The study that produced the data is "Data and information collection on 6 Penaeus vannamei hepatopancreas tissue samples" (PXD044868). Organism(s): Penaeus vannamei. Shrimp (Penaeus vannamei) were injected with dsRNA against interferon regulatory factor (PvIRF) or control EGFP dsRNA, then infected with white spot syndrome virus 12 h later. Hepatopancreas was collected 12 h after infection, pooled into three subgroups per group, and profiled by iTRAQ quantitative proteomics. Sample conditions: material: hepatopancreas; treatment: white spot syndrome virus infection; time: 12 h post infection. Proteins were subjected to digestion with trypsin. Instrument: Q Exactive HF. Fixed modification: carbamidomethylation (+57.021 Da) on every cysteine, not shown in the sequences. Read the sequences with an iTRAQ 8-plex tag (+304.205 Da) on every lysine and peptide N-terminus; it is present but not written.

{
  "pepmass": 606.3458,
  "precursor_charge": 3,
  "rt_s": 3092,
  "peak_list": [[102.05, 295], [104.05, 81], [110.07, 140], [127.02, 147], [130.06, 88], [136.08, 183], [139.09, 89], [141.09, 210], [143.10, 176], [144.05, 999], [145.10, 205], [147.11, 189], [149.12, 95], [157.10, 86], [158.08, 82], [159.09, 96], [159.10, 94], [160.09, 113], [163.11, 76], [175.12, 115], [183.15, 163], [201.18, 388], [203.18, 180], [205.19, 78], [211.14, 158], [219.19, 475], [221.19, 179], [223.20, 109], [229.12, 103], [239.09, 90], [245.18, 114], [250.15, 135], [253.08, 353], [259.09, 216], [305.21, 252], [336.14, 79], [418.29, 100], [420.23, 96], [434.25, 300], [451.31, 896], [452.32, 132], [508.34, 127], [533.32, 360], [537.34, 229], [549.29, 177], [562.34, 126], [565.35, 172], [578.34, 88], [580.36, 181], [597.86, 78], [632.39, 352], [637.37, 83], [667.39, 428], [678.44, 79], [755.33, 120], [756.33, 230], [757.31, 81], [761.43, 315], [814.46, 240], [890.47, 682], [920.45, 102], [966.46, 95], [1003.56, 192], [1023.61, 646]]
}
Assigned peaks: {"imm(E)": 102.05, "b1": 434.25, "y1": 451.31, "b2": 533.32, "y2": 580.36, "b3": 632.39, "y3": 667.39, "b4": 761.43, "y4": 814.46, "b5": 890.47, "b6": 1003.56}
Best candidate: EVVEELFSEK
How sure: 0.99
Other candidates: none
Mods: only the fixed ones
Chemical formula: C68[13C]14H133N17[15N]2O26
Share of listed intensity explained: 32%
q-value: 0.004
Taxon: Penaeus vannamei